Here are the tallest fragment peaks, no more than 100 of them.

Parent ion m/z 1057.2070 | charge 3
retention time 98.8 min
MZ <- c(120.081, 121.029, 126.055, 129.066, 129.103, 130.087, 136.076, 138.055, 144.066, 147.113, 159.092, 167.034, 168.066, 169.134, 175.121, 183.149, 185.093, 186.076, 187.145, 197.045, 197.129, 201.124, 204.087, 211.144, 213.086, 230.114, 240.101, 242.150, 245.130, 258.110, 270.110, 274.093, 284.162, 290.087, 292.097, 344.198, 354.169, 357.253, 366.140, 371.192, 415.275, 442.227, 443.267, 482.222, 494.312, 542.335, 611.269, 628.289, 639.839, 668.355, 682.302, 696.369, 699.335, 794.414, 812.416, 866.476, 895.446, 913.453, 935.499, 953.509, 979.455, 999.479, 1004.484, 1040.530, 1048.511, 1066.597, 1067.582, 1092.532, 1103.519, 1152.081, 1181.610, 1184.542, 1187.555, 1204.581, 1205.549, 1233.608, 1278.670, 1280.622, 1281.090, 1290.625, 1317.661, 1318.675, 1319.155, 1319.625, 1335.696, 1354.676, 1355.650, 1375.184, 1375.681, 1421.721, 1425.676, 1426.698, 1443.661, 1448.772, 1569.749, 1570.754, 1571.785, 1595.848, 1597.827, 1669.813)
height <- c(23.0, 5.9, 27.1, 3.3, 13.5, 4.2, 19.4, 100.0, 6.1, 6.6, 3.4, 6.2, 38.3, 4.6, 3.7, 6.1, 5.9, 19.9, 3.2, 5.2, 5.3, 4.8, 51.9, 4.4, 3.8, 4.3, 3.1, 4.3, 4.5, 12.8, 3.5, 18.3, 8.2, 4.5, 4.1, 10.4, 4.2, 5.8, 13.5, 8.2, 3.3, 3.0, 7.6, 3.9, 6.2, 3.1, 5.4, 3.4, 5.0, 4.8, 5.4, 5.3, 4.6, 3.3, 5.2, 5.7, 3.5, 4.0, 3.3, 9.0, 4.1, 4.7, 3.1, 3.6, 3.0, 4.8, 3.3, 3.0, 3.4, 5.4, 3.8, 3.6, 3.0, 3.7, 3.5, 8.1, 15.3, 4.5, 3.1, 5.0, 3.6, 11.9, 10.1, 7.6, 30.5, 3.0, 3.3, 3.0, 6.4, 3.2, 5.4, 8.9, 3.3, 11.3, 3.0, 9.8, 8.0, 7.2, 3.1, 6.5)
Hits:
1) QELQEALTSM[Oxidation]GLGSLFLGPDLSGISDHPLK, 0.99
Share of listed intensity explained: 32%
Cleavages seen: 19 of 29
Source protein: Serpin domain-containing protein (serpinf2a, A0A8C4DNB5)
Position in protein: 329-358
Species: Dicentrarchus labrax
Neutral mass: 3168.599 Da
Identified fragments:
ion	m/z
y13	1335.696
F immonium	120.081
y12	1278.670
y1-H2O	129.103
b2	258.110
y13-NH3	1318.675
y14	1448.772
y9	953.509
b3	371.192
y15	1595.848
y1	147.113
y4	494.312
y3	357.253
y8	866.476
b5-NH3	611.269
b6-NH3	682.302
y6	696.369
b7	812.416
y12 2+	639.839
y10	1066.597
y13 2+	668.355
b6	699.335
a2	230.114
b3-NH3	354.169
y1-NH3	130.087
internal-SM[Oxidation]G	292.097
b8	913.453
b4-NH3	482.222
y11	1181.610
b12	1317.661
b8-H2O	895.446
internal-GPD	270.110
b5	628.289
b14-H2O	1443.661
b7-H2O	794.414
y9-H2O	935.499
b2-H2O	240.101

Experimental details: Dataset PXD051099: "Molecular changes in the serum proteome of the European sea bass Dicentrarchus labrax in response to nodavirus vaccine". Sample from Dicentrarchus labrax. Sample details: material: blood serum. Enzymatic digestion was performed using trypsin. Spectra were acquired on Orbitrap Exploris 480.